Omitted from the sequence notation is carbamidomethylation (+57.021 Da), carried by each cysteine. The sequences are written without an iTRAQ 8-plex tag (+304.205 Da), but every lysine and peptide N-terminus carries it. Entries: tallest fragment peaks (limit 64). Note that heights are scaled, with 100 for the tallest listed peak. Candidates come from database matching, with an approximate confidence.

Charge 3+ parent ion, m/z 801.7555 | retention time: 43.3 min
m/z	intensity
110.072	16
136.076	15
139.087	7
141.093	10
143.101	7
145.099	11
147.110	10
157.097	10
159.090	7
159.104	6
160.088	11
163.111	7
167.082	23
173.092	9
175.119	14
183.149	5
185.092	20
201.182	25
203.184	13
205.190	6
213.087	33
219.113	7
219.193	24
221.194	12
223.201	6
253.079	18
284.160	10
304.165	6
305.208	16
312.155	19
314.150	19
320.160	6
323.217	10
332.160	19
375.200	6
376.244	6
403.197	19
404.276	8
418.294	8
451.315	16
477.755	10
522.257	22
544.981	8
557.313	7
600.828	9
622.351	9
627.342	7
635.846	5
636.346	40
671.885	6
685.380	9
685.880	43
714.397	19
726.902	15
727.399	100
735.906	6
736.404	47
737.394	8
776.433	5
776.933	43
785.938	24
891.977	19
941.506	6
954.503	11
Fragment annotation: 522.26 (y5); 557.31 (b4++); 600.83 (b5++ +S); 636.35 (b6++ +A); 685.88 (b7++ +V); 736.40 (b8++ +T); 785.94 (b9++ +V); 891.98 (b11++ +PD); 941.51 (b12++ +V); 173.09 (y2-H2O); 320.16 (y3-H2O); 627.34 (b6-H2O++); 727.40 (b8-H2O++); 776.93 (b9-H2O++); 284.16 (internal VPS); 312.16 (internal VPD); 314.15 (internal PSF-H2O); 332.16 (internal PSF); 403.20 (internal PSFA)
Peptide call: KCSESAVTVPDVPSFAT
Match confidence: confident
Calculated monoisotopic mass: 2402.2613 Da
Error: -6.9 ppm
Bond coverage: 8 of 16
Peptide ends: one end was not made by the enzyme
Order not fixed by the main ion series: K1-E4, P10-D11, P13-T17

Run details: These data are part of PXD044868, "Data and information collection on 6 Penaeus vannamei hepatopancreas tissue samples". The sample is from Penaeus vannamei. Enzymatic digestion was performed using trypsin. The instrument in this experiment was Q Exactive HF.